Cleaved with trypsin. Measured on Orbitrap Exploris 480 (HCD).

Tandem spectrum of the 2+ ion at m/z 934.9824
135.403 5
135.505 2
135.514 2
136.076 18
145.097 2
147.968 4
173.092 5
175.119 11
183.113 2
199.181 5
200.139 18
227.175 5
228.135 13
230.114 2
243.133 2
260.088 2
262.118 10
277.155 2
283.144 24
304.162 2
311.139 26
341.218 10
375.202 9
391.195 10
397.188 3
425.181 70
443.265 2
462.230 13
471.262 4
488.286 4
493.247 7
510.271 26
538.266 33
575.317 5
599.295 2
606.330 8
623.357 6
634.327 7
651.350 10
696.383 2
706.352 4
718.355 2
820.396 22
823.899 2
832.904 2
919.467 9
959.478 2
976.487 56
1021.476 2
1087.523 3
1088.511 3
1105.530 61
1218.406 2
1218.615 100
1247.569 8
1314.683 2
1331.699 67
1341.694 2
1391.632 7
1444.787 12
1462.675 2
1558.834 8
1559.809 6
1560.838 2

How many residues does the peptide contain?
Number of residues: 16.

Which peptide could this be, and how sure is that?
1. YFNIIIEGVNMLASER (99%)

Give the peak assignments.
136.08 immonium Y
175.12 y1
199.18 int II-CO
200.14 int NI-CO
227.18 int II
228.14 int NI
243.13 int IE
262.12 int FN
283.14 a2
304.16 y2
311.14 b2
341.22 int NII
375.20 int FNI
391.20 y3
397.19 a3
425.18 b3
462.23 y4
488.29 int FNII
510.27 a4
538.27 b4
575.32 y5
623.36 a5
634.33 b5-NH3
651.35 b5
706.35 y6
820.40 y7
919.47 y8
976.49 y9
1087.52 y10-H2O
1088.51 y10-NH3
1105.53 y10
1218.62 y11
1314.68 y12-NH3
1331.70 y12
1444.79 y13
1558.83 y14

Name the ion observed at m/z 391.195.
The peak at m/z 391.195 is the ion y3, which here means the last 3 residues (SER), charge 1+.

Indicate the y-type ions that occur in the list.
y1, y2, y3, y4, y5, y6, y7, y8, y9, y10, y11, y12, y13 and y14.

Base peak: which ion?
m/z 1218.615 is y11: the last 11 residues (IEGVNMLASER), charge 1+.

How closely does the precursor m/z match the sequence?
Theory gives m/z 934.9824; the error is then 0.0 ppm.